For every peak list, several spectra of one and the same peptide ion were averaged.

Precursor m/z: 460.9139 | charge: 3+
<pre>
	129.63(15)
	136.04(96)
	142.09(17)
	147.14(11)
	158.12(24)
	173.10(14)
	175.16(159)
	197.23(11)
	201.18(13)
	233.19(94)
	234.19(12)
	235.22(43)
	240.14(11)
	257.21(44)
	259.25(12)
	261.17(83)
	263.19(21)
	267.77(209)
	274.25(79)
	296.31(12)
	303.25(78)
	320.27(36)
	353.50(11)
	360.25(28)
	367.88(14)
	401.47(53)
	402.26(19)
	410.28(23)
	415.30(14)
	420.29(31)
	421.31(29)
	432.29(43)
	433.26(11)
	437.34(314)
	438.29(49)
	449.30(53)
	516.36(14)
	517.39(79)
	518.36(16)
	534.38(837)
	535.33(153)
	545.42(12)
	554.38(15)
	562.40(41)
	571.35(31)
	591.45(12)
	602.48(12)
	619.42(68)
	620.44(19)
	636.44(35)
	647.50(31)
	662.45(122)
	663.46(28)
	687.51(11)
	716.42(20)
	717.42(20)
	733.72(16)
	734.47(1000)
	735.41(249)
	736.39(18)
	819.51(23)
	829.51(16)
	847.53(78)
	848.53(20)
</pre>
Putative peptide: YRELGDLPYVR (confident)
Mods: none; Chemical formula: C63H97N17O18; Monoisotopic mass: 1379.7197 Da; Intensity explained: 81%; Backbone bonds with an ion: 9 of 10; Residues the ladder does not order: Y1-R2
Peak assignments: 136.04: imm Y; 175.16: y1; 257.21: y2-NH3; 267.77: y4²⁺; 274.25: y2; 303.25: b2-NH3; 320.27: b2; 410.28: y7²⁺; 420.29: y3-NH3; 432.29: b3-NH3; 433.26: b3-NH3 13C; 437.34: y3; 438.29: y3 13C; 449.30: b3; 517.39: y4-NH3; 518.36: y4-NH3 13C; 534.38: y4; 535.33: y4 13C; 562.40: b4; 619.42: b5; 620.44: b5 13C; 647.50: y5; 717.42: b6-NH3; 734.47: b6; 735.41: b6 13C; 819.51: y7; 847.53: b7; 848.53: b7 13C

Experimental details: Sample from Zea mays. MS2 fragmentation method: HCD. Fragments were measured at unit resolution, so match them within 0.5 m/z.